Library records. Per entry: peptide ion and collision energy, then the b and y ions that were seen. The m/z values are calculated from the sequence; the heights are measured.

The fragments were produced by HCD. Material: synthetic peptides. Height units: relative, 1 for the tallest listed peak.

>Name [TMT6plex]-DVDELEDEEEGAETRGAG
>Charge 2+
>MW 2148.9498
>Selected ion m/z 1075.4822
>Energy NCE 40
mz  Relative intensity  Annotation
147.076  0.010  y2
204.098  0.010  y3
345.197  1.000  b1
360.199  0.090  y4
444.266  0.170  b2
461.247  0.440  y5
559.292  0.840  b3
590.289  0.030  y6
661.326  0.060  y7
688.335  0.420  b4
718.348  0.240  y8
801.419  0.170  b5
847.390  0.120  y9
930.462  0.120  b6
973.937  0.010  b15(2+)
976.433  0.080  y10
1002.448  0.010  b16(2+)
1045.489  0.220  b7
1105.476  0.200  y11
1174.531  0.070  b8
1220.503  0.060  y12
1303.574  0.030  b9
1349.545  0.030  y13
1432.616  0.020  b10
1462.629  0.040  y14
1591.672  0.050  y15
1706.699  0.020  y16
1805.767  0.020  y17

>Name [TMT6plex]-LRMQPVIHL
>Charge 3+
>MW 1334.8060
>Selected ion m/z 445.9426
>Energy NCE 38
mz  Relative intensity  Annotation
132.102  0.040  y1
250.181  0.040  b2(2+)
269.161  0.190  y2
315.702  0.030  b3(2+)
343.254  0.030  b1
379.731  0.330  b4(2+)
382.245  0.020  y3
428.257  0.530  b5(2+)
477.791  1.000  b6(2+)
499.355  0.010  b2
534.333  0.300  b7(2+)
578.366  0.010  y5
630.396  0.030  b3
758.454  0.040  b4
855.507  0.010  b5
954.576  0.150  b6
1067.660  0.030  b7

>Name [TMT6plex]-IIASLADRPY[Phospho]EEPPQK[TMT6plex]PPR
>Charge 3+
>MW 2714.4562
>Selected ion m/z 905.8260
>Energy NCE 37
mz  Relative intensity  Annotation
175.119  0.320  y1
272.172  0.210  y2
343.254  0.840  b1
369.224  0.660  y3
456.338  0.500  b2
524.827  0.440  y7(2+)
527.375  0.160  b3
535.332  0.730  b8(2+)
589.348  0.090  y8(2+)
614.407  0.190  b4
727.492  0.210  b5
769.895  0.180  b11(2+)
798.529  0.180  b6
834.416  0.550  b12(2+)
901.961  0.590  y12(2+)
913.556  0.470  b7
1048.646  1.000  y7
1130.570  0.110  y17(2+)
1174.127  0.120  b16(2+)
1177.689  0.130  y8
1646.814  0.160  y11

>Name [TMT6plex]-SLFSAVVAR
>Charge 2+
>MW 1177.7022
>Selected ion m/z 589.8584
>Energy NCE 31
mz  Relative intensity  Annotation
175.119  1.000  y1
246.156  0.070  y2
317.202  0.260  b1
430.286  0.200  b2
577.355  0.150  b3
602.362  0.200  y6
664.387  0.130  b4
735.424  0.630  b5
749.430  0.330  y7
834.492  0.840  b6
862.515  0.270  y8
933.561  0.450  b7
1004.598  0.470  b8

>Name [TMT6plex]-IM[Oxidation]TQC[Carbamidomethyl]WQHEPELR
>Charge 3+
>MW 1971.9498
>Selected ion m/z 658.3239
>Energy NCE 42
mz  Relative intensity  Annotation
175.119  0.480  y1
288.203  0.880  y2
343.254  0.400  b1
390.704  0.050  y6(2+)
417.246  0.030  y3
490.290  0.180  b2
514.298  1.000  y4
591.337  0.080  b3
643.341  0.220  y5
719.396  0.140  b4
780.400  0.320  y6
879.427  0.080  b5
908.458  0.100  y7
1065.506  0.010  b6
1094.538  0.040  y8
1254.568  0.020  y9

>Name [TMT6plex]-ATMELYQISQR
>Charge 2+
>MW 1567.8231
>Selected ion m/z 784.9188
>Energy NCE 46
mz  Relative intensity  Annotation
175.119  0.350  y1
301.207  0.300  b1
303.178  0.070  y2
390.210  0.070  y3
402.255  0.280  b2
503.294  0.040  y4
533.295  0.290  b3
631.352  0.020  y5
662.338  1.000  b4
775.422  0.380  b5
794.416  0.040  y6
907.500  0.050  y7
938.485  0.080  b6
1066.544  0.030  b7

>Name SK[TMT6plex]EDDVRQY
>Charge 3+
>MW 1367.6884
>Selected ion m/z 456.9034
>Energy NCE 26
mz  Relative intensity  Annotation
182.081  0.170  y1
223.152  0.070  b2(2+)
345.187  0.080  b4(2+)
445.297  1.000  b2
466.241  0.310  y3
530.285  0.120  b7(2+)
565.309  0.410  y4
574.340  0.130  b3
594.315  0.110  b8(2+)
680.336  0.390  y5
795.363  0.400  y6
924.406  0.230  y7

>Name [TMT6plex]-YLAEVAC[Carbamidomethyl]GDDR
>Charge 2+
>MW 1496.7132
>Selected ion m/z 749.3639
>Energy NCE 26
mz  Relative intensity  Annotation
175.119  0.420  y1
290.146  1.000  y2
393.234  0.210  b1
506.318  0.170  b2
577.355  0.110  b3
693.262  0.100  y6
706.397  0.260  b4
792.331  0.200  y7
805.466  0.140  b5
876.503  0.160  b6
921.373  0.040  y8
992.410  0.180  y9
1036.533  0.040  b7
1105.494  0.220  y10
1208.582  0.710  b9
1323.609  0.280  b10

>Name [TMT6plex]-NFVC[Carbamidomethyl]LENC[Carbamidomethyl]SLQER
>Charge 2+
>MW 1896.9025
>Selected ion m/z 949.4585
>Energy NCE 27
mz  Relative intensity  Annotation
175.119  0.759  y1
304.162  0.130  y2
344.213  0.796  b1
432.220  0.148  y3
491.282  0.796  b2
545.304  0.111  y4
590.350  1.000  b3
632.336  0.093  y5
750.381  0.389  b4
792.367  0.130  y6
863.465  0.296  b5
906.410  0.519  y7
992.507  0.537  b6
1035.452  0.259  y8
1106.550  0.167  b7
1148.536  0.185  y9
1266.581  0.074  b8
1308.567  0.463  y10
1353.613  0.093  b9
1407.635  0.241  y11
1554.704  0.167  y12
1594.755  0.056  b11
1723.798  0.093  b12

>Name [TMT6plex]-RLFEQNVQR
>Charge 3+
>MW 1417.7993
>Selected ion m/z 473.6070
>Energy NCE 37
mz  Relative intensity  Annotation
175.119  0.760  y1
193.639  0.140  b1(2+)
303.178  0.160  y2
323.716  0.030  b3(2+)
386.271  0.040  b1
388.237  0.250  b4(2+)
402.246  0.180  y3
452.266  0.310  b5(2+)
509.288  1.000  b6(2+)
516.289  0.380  y4
517.275  0.130  y8(2+)
558.822  0.200  b7(2+)
622.851  0.160  b8(2+)
644.347  0.280  y5
773.390  0.170  y6
775.466  0.110  b4
903.525  0.040  b5
920.458  0.130  y7
1017.568  0.200  b6
1033.542  0.070  y8

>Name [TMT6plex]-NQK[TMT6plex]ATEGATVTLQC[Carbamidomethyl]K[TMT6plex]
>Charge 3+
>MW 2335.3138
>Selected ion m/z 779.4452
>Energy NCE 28
mz  Relative intensity  Annotation
332.686  0.010  y3(2+)
344.213  0.050  b1
376.276  0.180  y1
415.268  0.050  b3(2+)
450.787  0.060  b4(2+)
472.272  0.040  b2
501.311  0.090  b5(2+)
536.306  0.290  y2
565.832  0.160  b6(2+)
594.343  0.160  b7(2+)
629.861  0.330  b8(2+)
664.365  0.240  y3
680.385  0.330  b9(2+)
729.919  0.110  b10(2+)
777.449  0.180  y4
780.443  1.000  b11(2+)
829.530  0.030  b3
836.985  0.030  b12(2+)
878.497  0.260  y5
900.567  0.030  b4
901.015  0.040  b13(2+)
977.565  0.070  y6
1001.614  0.020  b5
1078.613  0.070  y7
1130.657  0.030  b6
1149.650  0.010  y8
1187.678  0.030  b7
1206.671  0.060  y9
1258.716  0.060  b8
1335.714  0.020  y10
1359.763  0.040  b9
1436.762  0.020  y11
1458.832  0.010  b10
1507.799  0.020  y12
1559.879  0.020  b11

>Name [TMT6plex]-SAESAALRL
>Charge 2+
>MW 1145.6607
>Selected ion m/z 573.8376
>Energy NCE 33
mz  Relative intensity  Annotation
508.290  1.000  b8(2+)
630.393  0.333  y6
675.351  0.333  b5
746.388  0.667  b6